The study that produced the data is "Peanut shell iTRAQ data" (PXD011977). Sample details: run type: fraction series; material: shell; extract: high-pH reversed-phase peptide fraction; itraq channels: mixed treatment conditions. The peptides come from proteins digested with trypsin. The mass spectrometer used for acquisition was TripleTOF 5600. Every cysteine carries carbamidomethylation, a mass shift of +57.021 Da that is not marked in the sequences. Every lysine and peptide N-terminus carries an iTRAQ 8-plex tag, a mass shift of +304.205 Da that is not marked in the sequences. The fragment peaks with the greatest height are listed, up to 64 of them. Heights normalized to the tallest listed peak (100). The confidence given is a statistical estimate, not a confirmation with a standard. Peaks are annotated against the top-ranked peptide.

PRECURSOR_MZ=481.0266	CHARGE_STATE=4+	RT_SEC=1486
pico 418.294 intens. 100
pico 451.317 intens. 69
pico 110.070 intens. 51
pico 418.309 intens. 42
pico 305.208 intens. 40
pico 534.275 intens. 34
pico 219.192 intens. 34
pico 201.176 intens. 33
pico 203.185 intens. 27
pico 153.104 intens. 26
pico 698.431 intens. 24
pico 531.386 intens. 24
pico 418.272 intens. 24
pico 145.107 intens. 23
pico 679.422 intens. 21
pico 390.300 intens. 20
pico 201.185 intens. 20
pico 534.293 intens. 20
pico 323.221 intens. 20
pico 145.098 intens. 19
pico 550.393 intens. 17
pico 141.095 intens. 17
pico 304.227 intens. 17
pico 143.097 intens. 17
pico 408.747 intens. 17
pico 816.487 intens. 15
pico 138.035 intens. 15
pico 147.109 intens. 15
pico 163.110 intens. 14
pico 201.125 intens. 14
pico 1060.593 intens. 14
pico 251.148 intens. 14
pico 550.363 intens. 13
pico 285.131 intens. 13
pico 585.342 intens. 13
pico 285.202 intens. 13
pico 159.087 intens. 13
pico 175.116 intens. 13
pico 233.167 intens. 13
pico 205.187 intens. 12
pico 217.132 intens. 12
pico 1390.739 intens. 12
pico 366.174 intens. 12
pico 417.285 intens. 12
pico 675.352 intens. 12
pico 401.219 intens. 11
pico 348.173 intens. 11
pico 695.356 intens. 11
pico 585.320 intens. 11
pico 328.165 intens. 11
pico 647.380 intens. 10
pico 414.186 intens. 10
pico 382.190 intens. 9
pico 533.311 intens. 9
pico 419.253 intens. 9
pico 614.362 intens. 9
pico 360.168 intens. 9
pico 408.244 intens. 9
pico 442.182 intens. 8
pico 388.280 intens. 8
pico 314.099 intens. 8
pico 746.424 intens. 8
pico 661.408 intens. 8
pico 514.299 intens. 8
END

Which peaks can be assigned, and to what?
y1	451.317
y2	550.393
y3	679.422
y4	816.487
y4++	408.747
y6	1060.593
y9	1390.739
b1	418.294
b2	531.386
y3-H2O	661.408
a1	390.300
internal HEV	366.174
immonium H	110.070

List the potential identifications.
LLSQDPFHEVK
Match confidence: 99%
Lower-ranked matches: none close

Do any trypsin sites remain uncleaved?
No.

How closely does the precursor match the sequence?
Theoretical m/z 481.0305; mass error -8.2 ppm.